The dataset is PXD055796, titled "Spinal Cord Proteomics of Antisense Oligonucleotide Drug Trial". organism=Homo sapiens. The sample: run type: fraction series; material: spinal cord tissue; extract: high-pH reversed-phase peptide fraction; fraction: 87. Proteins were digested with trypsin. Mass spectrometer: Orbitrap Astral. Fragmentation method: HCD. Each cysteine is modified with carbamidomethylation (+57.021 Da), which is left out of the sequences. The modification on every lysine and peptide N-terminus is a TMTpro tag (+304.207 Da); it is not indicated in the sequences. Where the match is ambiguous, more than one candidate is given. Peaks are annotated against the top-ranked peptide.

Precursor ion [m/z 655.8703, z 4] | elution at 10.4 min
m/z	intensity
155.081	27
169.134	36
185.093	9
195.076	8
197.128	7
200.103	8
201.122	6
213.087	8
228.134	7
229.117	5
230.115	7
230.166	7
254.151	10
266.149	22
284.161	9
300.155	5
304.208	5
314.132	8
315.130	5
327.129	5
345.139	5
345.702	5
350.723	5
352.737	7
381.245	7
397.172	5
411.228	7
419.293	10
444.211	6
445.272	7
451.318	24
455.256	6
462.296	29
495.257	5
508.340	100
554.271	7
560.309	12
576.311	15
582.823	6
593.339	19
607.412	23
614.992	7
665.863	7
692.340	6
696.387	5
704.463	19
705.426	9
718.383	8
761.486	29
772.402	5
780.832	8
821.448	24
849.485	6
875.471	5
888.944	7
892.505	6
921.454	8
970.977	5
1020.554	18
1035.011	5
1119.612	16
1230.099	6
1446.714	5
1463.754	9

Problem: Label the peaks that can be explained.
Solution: 451.32 (y1) | 508.34 (y2) | 607.41 (y3) | 304.21 (y3 2+) | 704.46 (y4) | 352.74 (y4 2+) | 761.49 (y5) | 381.25 (y5 2+) | 462.30 (b1) | 593.34 (b2) | 821.45 (b4) | 411.23 (b4 2+) | 1020.55 (b6) | 1119.61 (b7) | 560.31 (b7 2+) | 1463.75 (b10) | 576.31 (b2-NH3) | 875.47 (b5-NH3) | 665.86 (b9-H2O 2+) | 1446.71 (b10-NH3) | 772.40 (b11-NH3 2+) | 155.08 (int(GP)) | 169.13 (int(PV-CO)) | 185.09 (int(DP-CO)) | 197.13 (int(PV)) | 200.10 (int(AQ)) | 201.12 (int(SI)) | 213.09 (int(DP)) | 228.13 (int(QV)) | 229.12 (int(LD)) | 230.12 (int(QT)) | 254.15 (int(GPV)) | 266.15 (int(PVS-H2O)) | 284.16 (int(PVS)) | 300.16 (int(LDA)) | 314.13 (int(TDP)) | 315.13 (int(DAQ)) | 327.13 (int(QTD-H2O)) | 345.14 (int(QTD)) | 444.21 (int(VQTD))

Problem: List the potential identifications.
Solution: R(+0.98)MLDAQVQTDPVSIGPVGK
Est. probability: 90%
Also possible: -

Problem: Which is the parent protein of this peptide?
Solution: Breast carcinoma-amplified sequence 1 (BCAS1, O75363), residues 564 to 582.